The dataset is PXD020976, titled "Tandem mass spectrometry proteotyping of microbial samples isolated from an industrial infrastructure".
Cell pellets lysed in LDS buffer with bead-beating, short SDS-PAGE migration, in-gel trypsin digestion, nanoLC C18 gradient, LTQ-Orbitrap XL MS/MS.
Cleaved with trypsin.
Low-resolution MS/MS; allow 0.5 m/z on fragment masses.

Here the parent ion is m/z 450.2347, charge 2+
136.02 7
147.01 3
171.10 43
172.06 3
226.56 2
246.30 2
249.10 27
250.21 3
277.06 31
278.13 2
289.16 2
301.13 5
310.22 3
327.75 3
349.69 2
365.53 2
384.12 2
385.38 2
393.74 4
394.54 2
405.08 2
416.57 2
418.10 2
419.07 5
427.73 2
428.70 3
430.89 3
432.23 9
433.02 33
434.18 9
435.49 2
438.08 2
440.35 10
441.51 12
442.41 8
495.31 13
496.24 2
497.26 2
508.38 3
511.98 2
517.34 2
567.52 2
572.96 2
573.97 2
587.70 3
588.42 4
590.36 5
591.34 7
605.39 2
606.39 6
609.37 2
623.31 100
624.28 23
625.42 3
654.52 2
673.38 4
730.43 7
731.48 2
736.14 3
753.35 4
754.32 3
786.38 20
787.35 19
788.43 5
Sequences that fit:
  IYQNAYK 95%
Mods: none | Elemental formula: C42H62N10O12 | Monoisotopic mass: 898.4549 Da | Precursor mass error: -0.0 ppm | Matched intensity: 50% | Backbone bonds with an ion: 5 of 6 | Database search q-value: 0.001 | Protein match: Citrate synthase (LEL_09272, A0A168D0X9) | Precursor neutral mass: 898.455 Da
Annotated peaks:
m/z 136.02: imm Y
m/z 147.01: y1
m/z 249.10: a2
m/z 277.06: b2
m/z 310.22: y2
m/z 405.08: b3
m/z 441.51: p-H2O^2
m/z 495.31: y4
m/z 496.24: y4 isotope
m/z 590.36: b5
m/z 623.31: y5
m/z 624.28: y5 isotope
m/z 753.35: b6
m/z 786.38: y6